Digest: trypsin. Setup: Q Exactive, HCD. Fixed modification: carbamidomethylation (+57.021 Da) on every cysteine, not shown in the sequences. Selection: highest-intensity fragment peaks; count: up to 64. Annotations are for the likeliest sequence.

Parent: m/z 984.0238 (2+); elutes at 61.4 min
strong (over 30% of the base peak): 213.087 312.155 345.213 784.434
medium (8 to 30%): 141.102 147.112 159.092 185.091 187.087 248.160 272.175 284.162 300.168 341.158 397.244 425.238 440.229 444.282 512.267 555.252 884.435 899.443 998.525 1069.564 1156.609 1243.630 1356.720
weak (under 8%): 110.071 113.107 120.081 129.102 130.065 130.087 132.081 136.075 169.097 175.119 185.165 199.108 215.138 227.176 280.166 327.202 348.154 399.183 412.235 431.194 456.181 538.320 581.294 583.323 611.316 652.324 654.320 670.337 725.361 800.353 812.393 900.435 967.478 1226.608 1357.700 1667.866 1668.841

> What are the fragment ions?
147.112  y1 +K
248.160  y2 +T
345.213  y3 +P
444.282  y4 +V
784.434  y7 +PGW
998.525  y9 +VD
1069.564  y10 +A
1156.609  y11 +S
1243.630  y12 +S
1356.720  y13 +I
1667.866  y16 +PDV
300.168  b2 +LW
611.316  b5 +PDV
129.102  y1-H2O
130.087  y1-NH3
327.202  y3-H2O
1226.608  y12-NH3
670.337  y13-NH3++
272.175  a2
583.323  a5
185.091  PD-CO internal
199.108  PT internal
213.087  PD internal
312.155  PDV internal
341.158  PGW internal
425.238  PDVI internal
440.229  PGWV internal
512.267  PDVIS internal
159.092  W immonium

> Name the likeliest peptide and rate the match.
- LWPDVISSAVDPGWVPTK, almost certain

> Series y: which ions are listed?
y1, y2, y3, y4, y7, y9, y10, y11, y12, y13 and y16.